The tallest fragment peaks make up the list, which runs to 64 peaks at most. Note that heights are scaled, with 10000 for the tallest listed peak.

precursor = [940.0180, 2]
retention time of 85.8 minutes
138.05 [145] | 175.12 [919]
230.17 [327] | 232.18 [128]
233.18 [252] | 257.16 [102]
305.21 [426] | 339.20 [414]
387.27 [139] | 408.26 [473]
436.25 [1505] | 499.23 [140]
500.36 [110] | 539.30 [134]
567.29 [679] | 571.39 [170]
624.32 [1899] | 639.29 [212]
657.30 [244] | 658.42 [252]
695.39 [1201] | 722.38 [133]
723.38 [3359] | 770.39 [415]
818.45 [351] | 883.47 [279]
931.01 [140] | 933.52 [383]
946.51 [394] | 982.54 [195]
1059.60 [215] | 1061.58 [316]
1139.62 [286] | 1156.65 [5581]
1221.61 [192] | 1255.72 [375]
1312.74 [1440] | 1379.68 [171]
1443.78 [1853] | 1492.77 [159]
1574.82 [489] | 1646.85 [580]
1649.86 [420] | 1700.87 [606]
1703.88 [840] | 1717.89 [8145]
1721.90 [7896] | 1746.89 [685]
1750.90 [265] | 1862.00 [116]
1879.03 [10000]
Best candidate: (+304.21)-MMGVPLQC(+57.02)SALLVR [99%]
PTMs: a TMTpro tag on the N-terminus and carbamidomethylation on C8
Calculated monoisotopic mass: 1878.0214 Da
Explained intensity: 61%
Observed mass: 1878.021 Da
Order not shown by the fragments: L12-V13
Fragment annotation:
175.12  y1
257.16  y2-17
305.21  tag ion
339.20  internal PLQ
387.27  y3
408.26  a1
436.25  b1
499.23  internal PLQC(+57.02)
500.36  y4
539.30  a2
567.29  b2
571.39  y5
624.32  b3
657.30  internal PLQC(+57.02)SA
658.42  y6
695.39  a4
723.38  b4
818.45  y7
931.01  prec-18^2
933.52  b6
946.51  y8
1059.60  y9
1061.58  b7
1139.62  y10-17
1156.65  y10
1221.61  b8
1255.72  y11
1312.74  y12
1379.68  b10
1443.78  y13
1492.77  b11
1879.03  prec

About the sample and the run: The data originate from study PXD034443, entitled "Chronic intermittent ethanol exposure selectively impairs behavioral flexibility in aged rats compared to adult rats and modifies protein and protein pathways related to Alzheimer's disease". Biological source: Rattus norvegicus. The sample: material: hippocampus; time: aged (70 weeks old at start); tmt mix: ethanol gavage and water gavage rats; fraction: 20. Digest: trypsin. Spectra were acquired on Q Exactive HF.